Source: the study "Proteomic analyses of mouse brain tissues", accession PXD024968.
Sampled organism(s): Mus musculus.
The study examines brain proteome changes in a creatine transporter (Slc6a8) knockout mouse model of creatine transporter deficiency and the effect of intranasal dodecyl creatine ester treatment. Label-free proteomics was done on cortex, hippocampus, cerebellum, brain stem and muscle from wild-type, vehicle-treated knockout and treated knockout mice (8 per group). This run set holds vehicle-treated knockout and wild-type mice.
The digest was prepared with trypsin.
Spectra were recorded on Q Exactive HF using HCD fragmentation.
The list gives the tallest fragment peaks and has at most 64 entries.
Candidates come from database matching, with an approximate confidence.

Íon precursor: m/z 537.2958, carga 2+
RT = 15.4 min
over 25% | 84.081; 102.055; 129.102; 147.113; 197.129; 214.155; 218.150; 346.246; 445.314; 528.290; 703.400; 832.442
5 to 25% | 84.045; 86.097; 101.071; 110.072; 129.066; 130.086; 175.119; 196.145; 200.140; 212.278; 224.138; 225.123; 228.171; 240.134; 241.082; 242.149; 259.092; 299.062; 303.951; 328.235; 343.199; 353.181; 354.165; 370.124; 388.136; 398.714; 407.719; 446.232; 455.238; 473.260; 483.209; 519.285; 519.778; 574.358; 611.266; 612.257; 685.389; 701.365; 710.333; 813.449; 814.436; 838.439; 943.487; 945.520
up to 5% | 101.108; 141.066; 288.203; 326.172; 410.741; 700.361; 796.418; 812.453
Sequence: QLEEEVKAK
Chance of being right: 0.99
Molecular formula: C46H80N12O17; Calculated mass: 1072.5764 Da; Explained intensity: 79%; Order not fixed by the main ion series: none
Fragment assignments: 147.113 is y1; 218.150 is y2; 346.246 is y3; 445.314 is y4; 574.358 is y5; 703.400 is y6; 832.442 is y7; 945.520 is y8; 473.260 is y8++; 242.149 is b2; 129.102 is y1-H2O; 130.086 is y1-NH3; 200.140 is y2-H2O; 328.235 is y3-H2O; 685.389 is y6-H2O; 814.436 is y7-H2O; 407.719 is y7-H2O++; 224.138 is b2-H2O; 225.123 is b2-NH3; 353.181 is b3-H2O; 354.165 is b3-NH3; 483.209 is b4-NH3; 611.266 is b5-H2O; 612.257 is b5-NH3; 710.333 is b6-H2O; 838.439 is b7-H2O; 455.238 is b8-H2O++; 101.071 is a1; 214.155 is a2; 343.199 is a3; 528.290 is p-H2O++; 228.171 is int VK; 241.082 is int EE-H2O; 259.092 is int EE; 370.124 is int EEE-H2O; 388.136 is int EEE; 84.045 is Imm-E-H2O; 84.081 is Imm-K-NH3; 86.097 is Imm-L/I; 101.108 is Imm-K; 102.055 is Imm-E